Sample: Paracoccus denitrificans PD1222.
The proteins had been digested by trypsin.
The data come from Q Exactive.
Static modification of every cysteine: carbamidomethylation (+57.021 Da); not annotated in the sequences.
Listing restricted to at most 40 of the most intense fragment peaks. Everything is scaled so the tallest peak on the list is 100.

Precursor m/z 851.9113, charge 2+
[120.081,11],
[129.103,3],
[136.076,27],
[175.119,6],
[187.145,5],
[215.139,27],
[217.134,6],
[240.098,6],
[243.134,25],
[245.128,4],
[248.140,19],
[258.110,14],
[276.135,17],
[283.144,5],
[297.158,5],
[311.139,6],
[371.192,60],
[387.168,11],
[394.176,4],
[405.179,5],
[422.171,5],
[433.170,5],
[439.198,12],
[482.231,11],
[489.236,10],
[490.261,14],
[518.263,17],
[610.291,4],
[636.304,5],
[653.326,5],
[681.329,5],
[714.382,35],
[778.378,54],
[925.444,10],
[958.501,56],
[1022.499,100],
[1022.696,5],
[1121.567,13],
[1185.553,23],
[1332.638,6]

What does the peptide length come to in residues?
14 amino acid residues.

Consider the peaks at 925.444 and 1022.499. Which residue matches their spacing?
It works out to 97.055, which fits proline (P) (residue mass 97.053).

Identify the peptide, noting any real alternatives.
LEQFYPFPAQTM(ox)SK [firm]

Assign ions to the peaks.
y(4) 482.23
y(5) 610.29
y(10) 1185.55
y(11) 1332.64
b(2) 243.13
b(3) 371.19
b(4) 518.26
b(5) 681.33
b(6) 778.38
b(7) 925.44
b(8) 1022.50
y(1)-H2O 129.10
y(7)-CH4SO 714.38
y(9)-CH4SO 958.50
y(10)-CH4SO 1121.57
a(2) 215.14
a(5) 653.33
int(PF-CO) 217.13
int(EQ-H2O) 240.10
int(PF) 245.13
int(QF-CO) 248.14
int(EQ) 258.11
int(QF) 276.14
int(FY-CO) 283.14
int(PAQ) 297.16
int(FY) 311.14
int(EQF-H2O) 387.17
int(EQF) 405.18
int(QFY) 439.20
imm F 120.08
imm Y 136.08

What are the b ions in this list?
b2, b3, b4, b5, b6, b7 and b8.

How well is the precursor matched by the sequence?
We calculate m/z 851.9109, so the error is +0.5 ppm.

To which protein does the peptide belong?
2-oxoglutarate dehydrogenase E1 component (Pden_0555, A1AZH3), residues 896 to 909.

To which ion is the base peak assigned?
Ion: b(8). m/z: 1022.499. Corresponds to the first 8 residues (LEQFYPFP), charge 1+.